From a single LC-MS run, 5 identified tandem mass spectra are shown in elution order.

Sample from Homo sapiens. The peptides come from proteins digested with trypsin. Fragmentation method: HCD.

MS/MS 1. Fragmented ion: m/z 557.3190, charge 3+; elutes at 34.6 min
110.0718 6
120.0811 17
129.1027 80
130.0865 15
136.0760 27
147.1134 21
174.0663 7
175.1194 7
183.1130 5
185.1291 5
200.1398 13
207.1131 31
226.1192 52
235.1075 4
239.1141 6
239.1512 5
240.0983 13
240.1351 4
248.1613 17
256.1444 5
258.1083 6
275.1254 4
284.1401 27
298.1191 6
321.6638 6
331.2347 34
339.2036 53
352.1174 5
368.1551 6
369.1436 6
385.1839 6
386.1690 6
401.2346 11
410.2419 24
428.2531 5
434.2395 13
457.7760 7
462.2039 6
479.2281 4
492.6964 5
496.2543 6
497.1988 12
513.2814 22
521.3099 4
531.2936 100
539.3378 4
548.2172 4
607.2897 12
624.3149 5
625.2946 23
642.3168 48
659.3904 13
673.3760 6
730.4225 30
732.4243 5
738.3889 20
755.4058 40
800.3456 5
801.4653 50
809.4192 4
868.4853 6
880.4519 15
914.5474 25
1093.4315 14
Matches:
1) KQQQEILAAKPWTK isolated at M+1 | high
Formula: C76H125N21O21
Bonds covered: 10 of 13
Taxon: Homo sapiens
Marked peaks:
110.0718 6 unassigned
120.0811 17 b2-18(2+)
129.1027 80 y1-18
130.0865 15 y1-17
136.0760 27 unassigned
147.1134 21 y1
174.0663 7 unassigned
175.1194 7 unassigned
183.1130 5 unassigned
185.1291 5 int. LA
200.1398 13 int. AK
207.1131 31 unassigned
226.1192 52 unassigned
235.1075 4 unassigned
239.1141 6 unassigned
239.1512 5 b2-18
240.0983 13 int. QE-18
240.1351 4 b2-17
248.1613 17 y2
256.1444 5 int. PW-28
258.1083 6 int. QE
275.1254 4 unassigned
284.1401 27 int. PW
298.1191 6 unassigned
321.6638 6 b5(2+)
331.2347 34 unassigned
339.2036 53 unassigned
352.1174 5 unassigned
368.1551 6 int. QQE-18
369.1436 6 unassigned
385.1839 6 int. QQQ
386.1690 6 int. QQE
401.2346 11 y7(2+)
410.2419 24 unassigned
428.2531 5 unassigned
434.2395 13 y3
457.7760 7 y8(2+)
462.2039 6 unassigned
479.2281 4 unassigned
492.6964 5 unassigned
496.2543 6 b4-17
497.1988 12 unassigned
513.2814 22 b4
521.3099 4 unassigned
531.2936 100 y4
539.3378 4 unassigned
548.2172 4 unassigned
607.2897 12 unassigned
624.3149 5 b5-18
625.2946 23 b5-17
642.3168 48 b5
659.3904 13 y5
673.3760 6 unassigned
730.4225 30 y6
732.4243 5 unassigned
738.3889 20 b6-17
755.4058 40 b6
800.3456 5 unassigned
801.4653 50 y7
809.4192 4 unassigned
868.4853 6 b7
880.4519 15 unassigned
914.5474 25 y8
1093.4315 14 unassigned

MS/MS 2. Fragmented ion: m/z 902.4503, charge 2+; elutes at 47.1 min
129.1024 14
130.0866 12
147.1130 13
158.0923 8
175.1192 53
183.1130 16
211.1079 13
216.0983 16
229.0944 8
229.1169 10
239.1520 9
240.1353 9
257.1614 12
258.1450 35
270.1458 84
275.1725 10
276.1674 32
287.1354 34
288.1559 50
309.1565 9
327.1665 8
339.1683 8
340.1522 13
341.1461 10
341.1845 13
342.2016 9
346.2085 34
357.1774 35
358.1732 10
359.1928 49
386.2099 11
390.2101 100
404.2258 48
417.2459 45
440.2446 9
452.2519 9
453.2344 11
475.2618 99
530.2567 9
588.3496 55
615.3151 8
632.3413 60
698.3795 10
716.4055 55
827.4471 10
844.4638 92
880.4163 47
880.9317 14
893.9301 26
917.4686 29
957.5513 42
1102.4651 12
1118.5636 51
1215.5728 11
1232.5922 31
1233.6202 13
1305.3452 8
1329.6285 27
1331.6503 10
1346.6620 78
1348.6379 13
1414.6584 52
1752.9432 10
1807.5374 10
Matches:
1) SSIAVNN(deam)C(cam)IQQLAQTR | high
Formula: C73H126N24O27S
Precursor error: -4.7 ppm
Bonds covered: 11 of 15
Taxon: Homo sapiens
Marked peaks:
129.1024 14 unassigned
130.0866 12 unassigned
147.1130 13 unassigned
158.0923 8 y1-17
175.1192 53 y1
183.1130 16 unassigned
211.1079 13 unassigned
216.0983 16 unassigned
229.0944 8 unassigned
229.1169 10 unassigned
239.1520 9 unassigned
240.1353 9 unassigned
257.1614 12 unassigned
258.1450 35 unassigned
270.1458 84 b3-18
275.1725 10 unassigned
276.1674 32 y2
287.1354 34 unassigned
288.1559 50 b3
309.1565 9 unassigned
327.1665 8 unassigned
339.1683 8 unassigned
340.1522 13 unassigned
341.1461 10 unassigned
341.1845 13 b4-18
342.2016 9 unassigned
346.2085 34 unassigned
357.1774 35 unassigned
358.1732 10 unassigned
359.1928 49 b4
386.2099 11 unassigned
390.2101 100 unassigned
404.2258 48 y3
417.2459 45 unassigned
440.2446 9 unassigned
452.2519 9 unassigned
453.2344 11 unassigned
475.2618 99 y4
530.2567 9 unassigned
588.3496 55 y5
615.3151 8 unassigned
632.3413 60 unassigned
698.3795 10 unassigned
716.4055 55 y6
827.4471 10 unassigned
844.4638 92 y7
880.4163 47 unassigned
880.9317 14 unassigned
893.9301 26 unassigned
917.4686 29 unassigned
957.5513 42 y8
1102.4651 12 unassigned
1118.5636 51 unassigned
1215.5728 11 y10-17
1232.5922 31 unassigned
1233.6202 13 unassigned
1305.3452 8 unassigned
1329.6285 27 unassigned
1331.6503 10 unassigned
1346.6620 78 y11
1348.6379 13 unassigned
1414.6584 52 unassigned
1752.9432 10 unassigned
1807.5374 10 unassigned

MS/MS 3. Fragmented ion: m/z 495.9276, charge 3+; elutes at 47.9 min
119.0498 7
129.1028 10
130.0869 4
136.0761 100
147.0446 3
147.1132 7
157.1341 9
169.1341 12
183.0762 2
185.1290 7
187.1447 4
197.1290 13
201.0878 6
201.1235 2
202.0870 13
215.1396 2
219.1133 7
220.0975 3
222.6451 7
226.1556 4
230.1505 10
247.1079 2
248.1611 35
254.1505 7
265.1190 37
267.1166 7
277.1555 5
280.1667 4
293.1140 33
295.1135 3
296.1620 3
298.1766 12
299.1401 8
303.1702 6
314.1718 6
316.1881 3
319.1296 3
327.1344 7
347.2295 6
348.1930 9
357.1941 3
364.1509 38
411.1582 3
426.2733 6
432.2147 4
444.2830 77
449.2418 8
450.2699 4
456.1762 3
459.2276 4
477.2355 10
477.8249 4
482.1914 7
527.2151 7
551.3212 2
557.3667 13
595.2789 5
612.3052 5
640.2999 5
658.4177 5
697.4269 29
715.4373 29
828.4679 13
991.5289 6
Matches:
1) YEALYMGTLPVTK | very high
Formula: C69H108N14O20S
Precursor error: +1.7 ppm
Bonds covered: 11 of 12
Taxon: Homo sapiens
Marked peaks:
119.0498 7 unassigned
129.1028 10 y1-18
130.0869 4 y1-17
136.0761 100 immonium Y
147.0446 3 unassigned
147.1132 7 y1
157.1341 9 int. AL-28
169.1341 12 int. PV-28
183.0762 2 int. EA-18
185.1290 7 int. AL
187.1447 4 int. TL-28
197.1290 13 int. PV
201.0878 6 int. EA
201.1235 2 int. VT
202.0870 13 unassigned
215.1396 2 int. TL
219.1133 7 unassigned
220.0975 3 unassigned
222.6451 7 y4(2+)
226.1556 4 unassigned
230.1505 10 y2-18
247.1079 2 unassigned
248.1611 35 y2
254.1505 7 unassigned
265.1190 37 a2
267.1166 7 int. YM-28
277.1555 5 int. LY
280.1667 4 int. PVT-18
293.1140 33 b2
295.1135 3 int. YM
296.1620 3 int. EAL-18
298.1766 12 int. PVT
299.1401 8 unassigned
303.1702 6 unassigned
314.1718 6 int. EAL
316.1881 3 unassigned
319.1296 3 unassigned
327.1344 7 unassigned
347.2295 6 y3
348.1930 9 int. ALY
357.1941 3 unassigned
364.1509 38 b3
411.1582 3 unassigned
426.2733 6 y4-18
432.2147 4 unassigned
444.2830 77 y4
449.2418 8 a4
450.2699 4 unassigned
456.1762 3 unassigned
459.2276 4 b4-18
477.2355 10 b4
477.8249 4 unassigned
482.1914 7 unassigned
527.2151 7 unassigned
551.3212 2 unassigned
557.3667 13 y5
595.2789 5 unassigned
612.3052 5 a5
640.2999 5 b5
658.4177 5 y6
697.4269 29 y7-18
715.4373 29 y7
828.4679 13 y8-18
991.5289 6 y9-18

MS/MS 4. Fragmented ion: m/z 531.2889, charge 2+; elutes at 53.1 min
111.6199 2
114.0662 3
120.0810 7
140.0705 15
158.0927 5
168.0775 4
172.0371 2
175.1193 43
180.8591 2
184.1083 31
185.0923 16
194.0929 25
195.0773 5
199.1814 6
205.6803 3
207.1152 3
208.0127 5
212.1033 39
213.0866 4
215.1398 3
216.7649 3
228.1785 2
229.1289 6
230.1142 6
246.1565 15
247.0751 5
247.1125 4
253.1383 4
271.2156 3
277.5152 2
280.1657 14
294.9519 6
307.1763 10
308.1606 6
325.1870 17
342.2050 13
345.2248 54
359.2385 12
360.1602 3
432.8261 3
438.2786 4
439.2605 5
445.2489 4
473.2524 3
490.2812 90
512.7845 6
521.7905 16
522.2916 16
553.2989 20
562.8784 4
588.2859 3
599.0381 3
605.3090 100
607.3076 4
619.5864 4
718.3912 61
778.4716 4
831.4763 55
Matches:
1) QTLLDMIAR isolated at M+1 | high
Formula: C45H81N13O14S
Bonds covered: 7 of 8
Taxon: Homo sapiens
Marked peaks:
111.6199 2 unassigned
114.0662 3 unassigned
120.0810 7 unassigned
140.0705 15 unassigned
158.0927 5 y1-17
168.0775 4 unassigned
172.0371 2 unassigned
175.1193 43 y1
180.8591 2 unassigned
184.1083 31 unassigned
185.0923 16 unassigned
194.0929 25 unassigned
195.0773 5 unassigned
199.1814 6 unassigned
205.6803 3 unassigned
207.1152 3 unassigned
208.0127 5 unassigned
212.1033 39 b2-18
213.0866 4 b2-17
215.1398 3 int. TL
216.7649 3 unassigned
228.1785 2 unassigned
229.1289 6 y2-17
230.1142 6 b2
246.1565 15 y2
247.0751 5 int. DM
247.1125 4 unassigned
253.1383 4 unassigned
271.2156 3 unassigned
277.5152 2 unassigned
280.1657 14 unassigned
294.9519 6 unassigned
307.1763 10 unassigned
308.1606 6 unassigned
325.1870 17 b3-18
342.2050 13 int. LLD
345.2248 54 unassigned
359.2385 12 y3
360.1602 3 int. LDM
432.8261 3 unassigned
438.2786 4 unassigned
439.2605 5 b4-17
445.2489 4 unassigned
473.2524 3 y4-17
490.2812 90 y4
512.7845 6 unassigned
521.7905 16 precursor-18(2+)
522.2916 16 precursor-18(2+)+i
553.2989 20 b5-18
562.8784 4 unassigned
588.2859 3 y5-17
599.0381 3 unassigned
605.3090 100 y5
607.3076 4 unassigned
619.5864 4 unassigned
718.3912 61 y6
778.4716 4 unassigned
831.4763 55 y7

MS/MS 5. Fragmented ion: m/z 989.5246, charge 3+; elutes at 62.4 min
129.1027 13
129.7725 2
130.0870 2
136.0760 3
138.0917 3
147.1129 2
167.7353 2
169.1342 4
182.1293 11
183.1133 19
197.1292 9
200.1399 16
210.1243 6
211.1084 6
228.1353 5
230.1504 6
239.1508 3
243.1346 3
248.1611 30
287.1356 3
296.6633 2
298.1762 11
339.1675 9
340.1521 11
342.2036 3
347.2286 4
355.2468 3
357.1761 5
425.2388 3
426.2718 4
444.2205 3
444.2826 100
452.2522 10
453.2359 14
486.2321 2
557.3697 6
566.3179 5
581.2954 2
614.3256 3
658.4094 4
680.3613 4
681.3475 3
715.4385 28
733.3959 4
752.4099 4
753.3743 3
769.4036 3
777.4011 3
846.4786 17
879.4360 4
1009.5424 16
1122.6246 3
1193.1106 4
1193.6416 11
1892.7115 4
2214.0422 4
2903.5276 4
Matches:
1) QVELLDAVSQAAQKYEALYMGTLPVTK | very high
Formula: C133H216N32O42S
Precursor error: +1.7 ppm
Bonds covered: 13 of 26
Taxon: Homo sapiens
Marked peaks:
129.1027 13 y1-18
129.7725 2 unassigned
130.0870 2 y1-17
136.0760 3 immonium Y
138.0917 3 unassigned
147.1129 2 y1
167.7353 2 unassigned
169.1342 4 int. PV-28
182.1293 11 unassigned
183.1133 19 unassigned
197.1292 9 int. PV
200.1399 16 a2
210.1243 6 b2-18
211.1084 6 b2-17
228.1353 5 b2
230.1504 6 y2-18
239.1508 3 unassigned
243.1346 3 int. EL
248.1611 30 y2
287.1356 3 int. SQA
296.6633 2 unassigned
298.1762 11 int. PVT
339.1675 9 b3-18
340.1521 11 b3-17
342.2036 3 int. VEL
347.2286 4 y3
355.2468 3 unassigned
357.1761 5 b3
425.2388 3 unassigned
426.2718 4 y4-18
444.2205 3 unassigned
444.2826 100 y4
452.2522 10 b4-18
453.2359 14 b4-17
486.2321 2 unassigned
557.3697 6 y5
566.3179 5 b5-17
581.2954 2 unassigned
614.3256 3 unassigned
658.4094 4 y6
680.3613 4 b6-18
681.3475 3 b6-17
715.4385 28 y7
733.3959 4 unassigned
752.4099 4 unassigned
753.3743 3 unassigned
769.4036 3 b7
777.4011 3 unassigned
846.4786 17 y8
879.4360 4 unassigned
1009.5424 16 y9
1122.6246 3 y10
1193.1106 4 unassigned
1193.6416 11 unassigned
1892.7115 4 unassigned
2214.0422 4 unassigned
2903.5276 4 unassigned